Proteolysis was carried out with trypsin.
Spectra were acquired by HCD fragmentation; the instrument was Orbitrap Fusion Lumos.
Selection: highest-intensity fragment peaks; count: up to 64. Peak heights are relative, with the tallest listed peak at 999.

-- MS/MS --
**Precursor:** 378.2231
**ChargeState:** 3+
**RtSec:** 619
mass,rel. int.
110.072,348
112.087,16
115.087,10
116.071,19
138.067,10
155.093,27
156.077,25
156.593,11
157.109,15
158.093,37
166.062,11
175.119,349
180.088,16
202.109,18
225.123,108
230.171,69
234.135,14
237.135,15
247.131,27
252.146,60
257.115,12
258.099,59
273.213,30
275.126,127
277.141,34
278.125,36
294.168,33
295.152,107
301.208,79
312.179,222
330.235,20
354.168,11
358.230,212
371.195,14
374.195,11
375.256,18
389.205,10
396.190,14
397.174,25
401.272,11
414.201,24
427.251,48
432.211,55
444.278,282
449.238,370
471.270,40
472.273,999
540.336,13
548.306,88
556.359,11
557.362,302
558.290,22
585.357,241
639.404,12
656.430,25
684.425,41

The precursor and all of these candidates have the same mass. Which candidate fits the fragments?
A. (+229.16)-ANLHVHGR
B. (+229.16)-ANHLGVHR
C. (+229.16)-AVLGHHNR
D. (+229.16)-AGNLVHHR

D

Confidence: 0.99
Labelled peaks: 110.07 imm H | 112.09 imm R-NH3 | 156.59 y_2²⁺ | 157.11 y_1-H2O | 158.09 y_1-NH3 | 175.12 y_1 | 225.12 y_3²⁺ | 230.17 intact tag | 237.14 int(VH) | 247.13 int(HH-CO) | 273.21 a_1 | 275.13 int(HH) | 294.17 y_2-H2O | 295.15 y_2-NH3 | 301.21 b_1 | 312.18 y_2 | 330.24 a_2 | 358.23 b_2 | 374.20 int(VHH) | 432.21 y_3-NH3 | 444.28 a_3 | 449.24 y_3 | 472.27 b_3 | 548.31 y_4 | 557.36 a_4 | 585.36 b_4 | 656.43 a_5 | 684.43 b_5